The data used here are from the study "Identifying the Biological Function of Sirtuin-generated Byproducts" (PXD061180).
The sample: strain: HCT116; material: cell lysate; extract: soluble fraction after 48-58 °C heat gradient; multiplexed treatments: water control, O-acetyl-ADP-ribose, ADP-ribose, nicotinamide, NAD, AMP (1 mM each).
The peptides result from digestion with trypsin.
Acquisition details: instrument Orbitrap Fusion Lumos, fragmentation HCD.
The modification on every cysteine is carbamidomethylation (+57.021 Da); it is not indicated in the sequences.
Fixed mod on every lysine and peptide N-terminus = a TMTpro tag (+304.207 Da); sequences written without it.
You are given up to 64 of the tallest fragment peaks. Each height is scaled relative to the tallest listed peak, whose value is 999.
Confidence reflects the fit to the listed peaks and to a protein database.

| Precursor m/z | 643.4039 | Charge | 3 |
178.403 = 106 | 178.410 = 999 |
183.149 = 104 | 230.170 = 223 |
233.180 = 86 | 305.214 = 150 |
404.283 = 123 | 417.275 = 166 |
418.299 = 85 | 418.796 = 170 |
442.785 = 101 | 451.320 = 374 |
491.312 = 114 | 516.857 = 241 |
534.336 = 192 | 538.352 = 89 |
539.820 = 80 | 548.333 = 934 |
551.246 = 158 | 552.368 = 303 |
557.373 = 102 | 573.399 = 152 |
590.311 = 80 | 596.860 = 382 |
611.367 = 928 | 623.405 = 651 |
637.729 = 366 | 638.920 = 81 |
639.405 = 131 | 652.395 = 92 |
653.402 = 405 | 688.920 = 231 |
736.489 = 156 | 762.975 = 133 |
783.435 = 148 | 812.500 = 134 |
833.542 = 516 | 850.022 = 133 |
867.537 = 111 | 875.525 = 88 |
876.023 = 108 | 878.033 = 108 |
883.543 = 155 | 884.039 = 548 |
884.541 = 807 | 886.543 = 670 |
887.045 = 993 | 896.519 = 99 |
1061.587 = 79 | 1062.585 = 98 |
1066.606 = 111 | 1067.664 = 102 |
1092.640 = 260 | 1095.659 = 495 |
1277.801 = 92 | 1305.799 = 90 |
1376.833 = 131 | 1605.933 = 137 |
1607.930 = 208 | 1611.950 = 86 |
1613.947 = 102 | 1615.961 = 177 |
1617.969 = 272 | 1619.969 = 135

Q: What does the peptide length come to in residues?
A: 12 amino acid residues.

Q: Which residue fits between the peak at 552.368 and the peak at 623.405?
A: Gap of 71.037 observed, consistent with residue mass 71.037 for alanine (A).

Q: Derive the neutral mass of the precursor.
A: 1927.190 Da, i.e. (m/z − 1.00728) × 3.

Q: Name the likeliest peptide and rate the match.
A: LRPVNPNPLATK, 0.99

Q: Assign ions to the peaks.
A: 548.333 b7^2 | 623.405 y3 | 833.542 y5 | 1095.659 b7 | 653.402 b9^2 | 596.860 b8^2 | 451.320 y1 | 637.729 prec-17^3 | 552.368 y2 | 688.920 b10^2 | 417.275 y5^2 | 736.489 y4 | 305.214 intact tag | 1376.833 b10 | 491.312 b6^2 | 867.537 b5-17 | 1067.664 a7 | 557.373 b2-17 | 442.785 b5^2 | 1277.801 a9 | 1305.799 b9 | 418.299 b1 | 539.820 b7-17^2
Probably co-isolated: VKPVLMNSK (3+, m/z 643.41): 538.352 y2 | 652.395 y3 | 783.435 y4 | 896.519 y5 | 1092.640 y7